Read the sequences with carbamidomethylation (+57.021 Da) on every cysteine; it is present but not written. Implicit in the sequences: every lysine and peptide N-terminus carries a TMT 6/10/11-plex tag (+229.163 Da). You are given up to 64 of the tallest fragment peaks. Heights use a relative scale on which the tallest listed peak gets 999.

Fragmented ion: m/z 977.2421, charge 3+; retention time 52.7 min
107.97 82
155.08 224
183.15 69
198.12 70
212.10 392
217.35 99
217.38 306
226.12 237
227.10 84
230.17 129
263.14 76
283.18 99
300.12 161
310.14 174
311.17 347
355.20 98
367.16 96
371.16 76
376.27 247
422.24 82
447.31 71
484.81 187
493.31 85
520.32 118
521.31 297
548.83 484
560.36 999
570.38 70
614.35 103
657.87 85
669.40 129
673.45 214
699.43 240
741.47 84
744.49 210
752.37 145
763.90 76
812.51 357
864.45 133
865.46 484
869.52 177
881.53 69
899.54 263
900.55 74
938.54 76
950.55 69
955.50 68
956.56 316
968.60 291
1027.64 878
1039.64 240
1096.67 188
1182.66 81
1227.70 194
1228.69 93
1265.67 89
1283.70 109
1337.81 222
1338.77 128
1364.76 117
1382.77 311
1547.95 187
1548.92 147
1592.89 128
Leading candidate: NLLEISGPETVPLPNVPSVALPSK
P(correct): 0.99
Mods: only the fixed ones
Monoisotopic mass: 2928.6942 Da
Precursor error: +3.5 ppm
Explained intensity: 58%
Bond coverage: 14 of 23
Peak labels: y3 (560.36), y8 (1027.64), int(PN) (212.10), b5 (812.51), int(PNV) (311.17), b7 (956.56), b11 (1382.77), int(PLPNV) (521.31), b6 (899.54), y1 (376.27), b4 (699.43), int(GP) (155.08), y11 (1337.81), y4 (673.45), y5 (744.49), y13 (1547.95), cleaved tag (230.17), y11^2 (669.40), b13 (1592.89), b11-18 (1364.76), b10 (1283.70), int(ISGP) (355.20), y22-17^2 (1228.69), b10-18 (1265.67), int(PE) (227.10), int(PLPN) (422.24), b9 (1182.66), b7-18 (938.54), int(SGPE) (371.16), b3 (570.38), b6-18 (881.53)

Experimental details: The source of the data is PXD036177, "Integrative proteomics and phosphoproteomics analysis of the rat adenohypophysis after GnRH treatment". The specimen is from Rattus norvegicus. The sample: material: adenohypophysis; multiplexed conditions: negative control and GnRH (gonadorelin) treated. The digestion used trypsin. Fragmentation: HCD; instrument: Q Exactive HF.